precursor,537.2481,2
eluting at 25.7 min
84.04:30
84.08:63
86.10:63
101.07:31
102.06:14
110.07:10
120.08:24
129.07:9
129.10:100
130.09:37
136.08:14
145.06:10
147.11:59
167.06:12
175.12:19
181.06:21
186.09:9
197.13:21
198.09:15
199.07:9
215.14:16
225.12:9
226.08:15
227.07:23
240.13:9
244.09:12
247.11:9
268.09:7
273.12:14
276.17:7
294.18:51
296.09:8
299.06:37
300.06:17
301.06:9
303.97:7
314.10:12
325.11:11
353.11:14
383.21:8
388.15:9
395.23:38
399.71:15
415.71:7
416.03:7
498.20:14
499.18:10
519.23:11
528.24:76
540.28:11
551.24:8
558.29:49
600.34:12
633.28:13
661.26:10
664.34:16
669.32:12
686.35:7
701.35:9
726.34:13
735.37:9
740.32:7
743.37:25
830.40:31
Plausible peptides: {"QDSGQYTFK": "firm, 99%"}
Molecular formula: C47H68N12O17; Monoisotopic mass: 1072.4825 Da; Precursor mass error: -0.8 ppm; Cleavages seen: 7 of 8; Protein match: Titin (Ttn, A2ASS6); Location: 6094-6102; Order not shown by the fragments: Q1-D2
Labelled peaks:
147.11,y1
294.18,y2
395.23,y3
558.29,y4
686.35,y5
743.37,y6
830.40,y7
415.71,y7 2+
244.09,b2
388.15,b4
129.10,y1-H2O
130.09,y1-NH3
276.17,y2-H2O
540.28,y4-H2O
669.32,y5-NH3
726.34,y6-NH3
226.08,b2-H2O
227.07,b2-NH3
314.10,b3-NH3
498.20,b5-H2O
499.18,b5-NH3
661.26,b6-H2O
101.07,a1
528.24,precursor-H2O 2+
145.06,int. SG
186.09,int. GQ
273.12,int. SGQ
84.04,imm(Q-NH3)
84.08,imm(K-NH3)
120.08,imm(F)
136.08,imm(Y)

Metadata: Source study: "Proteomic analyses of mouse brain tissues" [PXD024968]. Organism: Mus musculus. Protease used: trypsin. Instrument: Q Exactive HF; fragmentation: HCD.